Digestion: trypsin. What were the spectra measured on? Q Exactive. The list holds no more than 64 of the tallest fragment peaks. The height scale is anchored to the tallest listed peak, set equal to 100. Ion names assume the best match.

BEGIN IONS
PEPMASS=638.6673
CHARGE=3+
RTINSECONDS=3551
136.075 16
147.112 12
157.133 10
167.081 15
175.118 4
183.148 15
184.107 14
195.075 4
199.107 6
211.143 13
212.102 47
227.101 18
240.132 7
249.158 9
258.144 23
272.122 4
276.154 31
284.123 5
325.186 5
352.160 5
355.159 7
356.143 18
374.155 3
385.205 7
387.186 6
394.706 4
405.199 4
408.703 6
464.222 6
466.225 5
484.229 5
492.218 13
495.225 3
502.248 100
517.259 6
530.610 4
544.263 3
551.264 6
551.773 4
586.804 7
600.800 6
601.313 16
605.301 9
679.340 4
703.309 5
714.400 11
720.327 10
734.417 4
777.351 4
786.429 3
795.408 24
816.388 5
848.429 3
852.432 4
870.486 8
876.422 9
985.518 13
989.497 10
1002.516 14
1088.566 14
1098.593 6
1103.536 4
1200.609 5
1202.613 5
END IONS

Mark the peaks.
147.112	y1 +K
276.154	y2 +E
405.199	y3 +E
502.248	y4 +P
601.313	y5 +V
714.400	y6 +I
870.486	y8 +GV
985.518	y9 +N[+0.9840]
1098.593	y10 +I
795.408	y15++
530.610	y15+++
852.432	y16++ +N
211.143	b2 +LP
325.186	b3 +N
679.340	b7
816.388	b8 +H
408.703	b8++
551.264	b11++ +IN[+0.9840]G
1200.609	b12 +V
600.800	b12++
258.144	y2-H2O
387.186	y3-H2O
183.148	a2
184.107	internal-PN-CO
199.107	internal-PE-CO
212.102	internal-PN
227.101	internal-PE
272.122	internal-N[+0.9840]GV
284.123	internal-PGE
355.159	internal-PGEA
356.143	internal-PEE
385.205	internal-IN[+0.9840]GV
492.218	internal-PGEAH
605.301	internal-PGEAHI

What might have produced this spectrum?
LPNPGEAHIN[+0.9840]GVIVPEEK
Certainty: almost certain, 99%
Competing matches: -